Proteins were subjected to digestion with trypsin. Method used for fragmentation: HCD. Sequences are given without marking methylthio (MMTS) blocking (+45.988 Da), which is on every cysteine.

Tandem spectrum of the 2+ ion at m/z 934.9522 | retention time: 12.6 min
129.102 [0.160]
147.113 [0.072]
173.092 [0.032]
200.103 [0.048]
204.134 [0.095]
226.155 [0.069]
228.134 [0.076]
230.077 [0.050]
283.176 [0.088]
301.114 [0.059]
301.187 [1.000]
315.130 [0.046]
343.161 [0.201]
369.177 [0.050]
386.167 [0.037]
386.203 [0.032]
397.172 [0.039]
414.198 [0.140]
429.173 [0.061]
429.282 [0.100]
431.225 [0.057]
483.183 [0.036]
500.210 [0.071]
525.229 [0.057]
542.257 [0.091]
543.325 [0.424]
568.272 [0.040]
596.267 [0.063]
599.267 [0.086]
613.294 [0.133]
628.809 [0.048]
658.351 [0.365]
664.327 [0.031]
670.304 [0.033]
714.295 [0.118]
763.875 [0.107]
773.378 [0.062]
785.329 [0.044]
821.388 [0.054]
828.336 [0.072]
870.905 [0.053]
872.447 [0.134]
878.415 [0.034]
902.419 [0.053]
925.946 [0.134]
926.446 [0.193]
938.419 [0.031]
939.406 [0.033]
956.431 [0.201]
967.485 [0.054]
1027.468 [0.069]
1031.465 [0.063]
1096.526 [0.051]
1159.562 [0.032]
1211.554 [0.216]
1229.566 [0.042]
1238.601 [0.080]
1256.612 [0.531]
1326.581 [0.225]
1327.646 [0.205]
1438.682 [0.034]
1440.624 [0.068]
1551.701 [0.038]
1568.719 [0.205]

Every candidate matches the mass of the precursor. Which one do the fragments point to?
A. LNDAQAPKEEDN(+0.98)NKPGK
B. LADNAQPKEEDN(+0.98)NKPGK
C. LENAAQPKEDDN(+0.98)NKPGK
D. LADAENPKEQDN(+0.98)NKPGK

Option A. b and y ions that find a matching peak: 28 for A, 21 for B, 13 for C and 13 for D.

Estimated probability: 0.98
Annotated peaks: 147.113 (y1), 204.134 (y2), 301.187 (y3), 429.282 (y4), 543.325 (y5), 658.351 (y6), 773.378 (y7), 902.419 (y8), 1031.465 (y9), 1159.562 (y10), 1256.612 (y11), 628.809 (y11(2+)), 1327.646 (y12), 664.327 (y12(2+)), 763.875 (y14(2+)), 821.388 (y15(2+)), 878.415 (y16(2+)), 228.134 (b2), 343.161 (b3), 414.198 (b4), 542.257 (b5), 613.294 (b6), 967.485 (b9), 1096.526 (b10), 1211.554 (b11), 1326.581 (b12), 1440.624 (b13), 1568.719 (b14), 129.102 (y1-H2O), 283.176 (y3-H2O), 1238.601 (y11-H2O), 1438.682 (y13-NH3), 397.172 (b4-NH3), 525.229 (b5-NH3), 596.267 (b6-NH3), 1551.701 (b14-NH3), 386.203 (a4), 925.946 (parent-H2O(2+)), 926.446 (parent-NH3(2+)), 200.103 (int. AQ), 226.155 (int. PK), 230.077 (int. ND), 301.114 (int. NDA), 315.130 (int. DAQ), 386.167 (int. DAQA), 429.173 (int. NDAQ), 599.267 (int. PKEED), 714.295 (int. PKEEDN(+0.98))